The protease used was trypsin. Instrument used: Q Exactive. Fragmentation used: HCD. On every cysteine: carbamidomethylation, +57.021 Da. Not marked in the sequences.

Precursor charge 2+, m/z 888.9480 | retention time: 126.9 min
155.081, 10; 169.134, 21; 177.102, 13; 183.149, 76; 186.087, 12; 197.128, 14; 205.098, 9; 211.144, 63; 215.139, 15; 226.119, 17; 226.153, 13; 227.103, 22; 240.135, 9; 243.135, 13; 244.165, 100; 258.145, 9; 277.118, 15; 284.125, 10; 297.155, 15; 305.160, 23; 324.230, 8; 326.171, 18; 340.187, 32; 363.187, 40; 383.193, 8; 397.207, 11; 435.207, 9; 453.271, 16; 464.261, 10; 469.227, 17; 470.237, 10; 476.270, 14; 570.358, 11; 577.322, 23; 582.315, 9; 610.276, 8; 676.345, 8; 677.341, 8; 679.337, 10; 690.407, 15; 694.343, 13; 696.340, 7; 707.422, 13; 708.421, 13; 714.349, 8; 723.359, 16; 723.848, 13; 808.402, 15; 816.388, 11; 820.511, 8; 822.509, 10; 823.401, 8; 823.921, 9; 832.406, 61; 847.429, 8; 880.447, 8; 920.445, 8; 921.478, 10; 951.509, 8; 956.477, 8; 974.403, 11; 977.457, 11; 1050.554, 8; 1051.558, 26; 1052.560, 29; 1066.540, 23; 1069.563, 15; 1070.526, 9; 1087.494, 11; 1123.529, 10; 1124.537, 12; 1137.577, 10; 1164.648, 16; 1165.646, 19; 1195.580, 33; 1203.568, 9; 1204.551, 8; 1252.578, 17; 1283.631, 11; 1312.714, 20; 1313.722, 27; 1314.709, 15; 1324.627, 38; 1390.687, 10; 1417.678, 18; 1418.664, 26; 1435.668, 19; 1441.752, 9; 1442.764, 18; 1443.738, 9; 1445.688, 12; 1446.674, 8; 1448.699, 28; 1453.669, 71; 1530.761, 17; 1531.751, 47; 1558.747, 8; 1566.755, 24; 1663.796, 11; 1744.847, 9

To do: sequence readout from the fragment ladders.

Precursor m/z = 888.9480, charge = 2+, neutral mass = 1775.881 Da.

y series from the C-terminal end, starting value H2O + H+ (19.018):
y? 363.187: +344.169 = a gap (residues unknown)
y? 476.270: +113.083 = L/I
y? 577.322: +101.052 = T
y? 690.407: +113.085 = L/I
y? 951.509: +261.102 = a gap consistent with F + N
y? 1066.540: +115.031 = D
y? 1195.580: +129.040 = E
y? 1324.627: +129.047 = E
y? 1453.669: +129.042 = E
y? 1566.755: +113.086 = L/I
y? 1663.796: +97.041 = P
MH+ exceeds the last y ion by 113.09, corresponding to L/I

b series (read from the N-terminus; start 1.007, a proton):
b2 211.144: +210.137 = a gap consistent with L/I + P
b3 324.230: +113.086 = L/I
b4 453.271: +129.041 = E
b5 582.315: +129.044 = E
b? 1087.494: +505.179 = a gap (residues unknown)

Result: LPLEEED[261.102]LTL[344.169], incomplete where a mass is shown. L stands for leucine or isoleucine, which have the same mass.

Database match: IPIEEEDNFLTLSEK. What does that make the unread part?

Gap 261.102 -> NF (261.111)
Gap 344.169 -> SEK (344.170)
The peptide's calculated mass is 1775.883 Da.

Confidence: very strong
Identified fragments: 183.15 (a2) | 211.14 (b2) | 258.15 (y2-H2O) | 324.23 (b3) | 340.19 (internal PIE) | 363.19 (y3) | 453.27 (b4) | 469.23 (internal PIEE) | 476.27 (y4) | 577.32 (y5) | 582.32 (b5) | 690.41 (y6) | 823.40 (y14-H2O++) | 832.41 (y14++) | 951.51 (y8) | 1066.54 (y9) | 1087.49 (b9) | 1195.58 (y10) | 1324.63 (y11) | 1435.67 (y12-H2O) | 1453.67 (y12) | 1566.76 (y13) | 1663.80 (y14)